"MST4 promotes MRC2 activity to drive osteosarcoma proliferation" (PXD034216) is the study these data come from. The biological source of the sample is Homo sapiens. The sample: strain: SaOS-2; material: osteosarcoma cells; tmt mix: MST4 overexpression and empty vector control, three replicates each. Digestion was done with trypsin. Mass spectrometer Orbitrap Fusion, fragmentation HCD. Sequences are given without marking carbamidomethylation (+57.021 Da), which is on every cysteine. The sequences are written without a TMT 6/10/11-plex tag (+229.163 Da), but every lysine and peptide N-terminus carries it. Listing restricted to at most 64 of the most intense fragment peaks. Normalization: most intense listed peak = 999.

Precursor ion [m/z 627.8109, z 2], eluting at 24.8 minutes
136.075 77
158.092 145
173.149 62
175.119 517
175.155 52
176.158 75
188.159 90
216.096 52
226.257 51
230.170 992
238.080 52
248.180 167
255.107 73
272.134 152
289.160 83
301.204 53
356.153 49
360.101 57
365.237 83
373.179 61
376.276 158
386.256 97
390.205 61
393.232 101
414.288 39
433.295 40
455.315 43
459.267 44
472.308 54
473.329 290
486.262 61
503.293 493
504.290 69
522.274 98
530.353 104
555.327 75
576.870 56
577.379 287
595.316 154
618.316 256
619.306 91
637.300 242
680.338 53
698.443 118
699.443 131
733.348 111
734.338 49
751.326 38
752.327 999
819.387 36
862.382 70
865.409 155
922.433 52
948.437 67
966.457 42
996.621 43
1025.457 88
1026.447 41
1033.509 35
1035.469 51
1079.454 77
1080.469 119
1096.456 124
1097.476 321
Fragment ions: 752.327 is b4, 230.170 is tag ion, 175.119 is y1, 503.293 is y4, 618.316 is y5, 637.300 is b3, 865.409 is b5, 272.134 is y2-NH3, 158.092 is y1-NH3, 733.348 is y6, 393.232 is b1, 522.274 is b2, 289.160 is y2, 365.237 is a1, 136.075 is Y immonium, 862.382 is y7, 948.437 is b6-H2O, 390.205 is y3, 373.179 is y3-NH3, 486.262 is y4-NH3, 360.101 is internal EDD, 216.096 is internal TN, 966.457 is b6
Plausible peptides:
1. YEDDITNR | 99%
Chemical formula: C50[13C]4H84N13[15N]O20
Calculated mass: 1253.6091 Da
Intensity explained: 57%
Bond coverage: 7 of 7
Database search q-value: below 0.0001
Taxon: Homo sapiens
Neutral mass: 1253.607 Da